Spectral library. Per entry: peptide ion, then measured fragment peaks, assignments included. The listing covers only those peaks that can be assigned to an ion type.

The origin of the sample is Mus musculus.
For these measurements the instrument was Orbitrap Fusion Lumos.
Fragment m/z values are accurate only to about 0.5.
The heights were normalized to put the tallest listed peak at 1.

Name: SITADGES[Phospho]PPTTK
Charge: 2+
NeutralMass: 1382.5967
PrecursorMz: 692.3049
peak_mz: [129.1,147.1,173.1,201.1,248.1,284.3,302.2,446.4,525.3,543.3,544.2,612.4,643.8,798.4,896.4,913.4,914.4,984.5,1011.4,1085.5,1086.6]
I: [0.190,0.130,1.000,0.306,0.064,0.140,0.137,0.111,0.081,0.661,0.134,0.115,0.473,0.097,0.105,0.211,0.068,0.082,0.099,0.148,0.098]
ann: ["y1-H2O","y1","a2","b2","y2","b3-H2O","b3","y4","y5-H2O","y5","y5 isotope","y6-H3PO4","precursor-H3PO4^2+","y8-H3PO4","y8","y9-H3PO4","y9-H3PO4 isotope","y10-H3PO4","y9","y11-H3PO4","y11-H3PO4 isotope"]
Confidence: high, 98%

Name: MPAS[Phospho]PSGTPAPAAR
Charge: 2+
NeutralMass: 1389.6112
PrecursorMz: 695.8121
peak_mz: [175.1,201.1,272.1,369.2,414.3,466.3,497.5,582.3,647.0,924.5,925.4,1064.5]
I: [0.728,0.418,0.915,0.314,0.355,0.235,0.497,0.792,1.000,0.551,0.295,0.417]
ann: ["y1","a2","a3","b4-H3PO4","y4","b5-H3PO4","y11-H3PO4^2+","y6","precursor-H3PO4^2+","y10","y10 isotope","y12-H3PO4"]
Confidence: high, 98%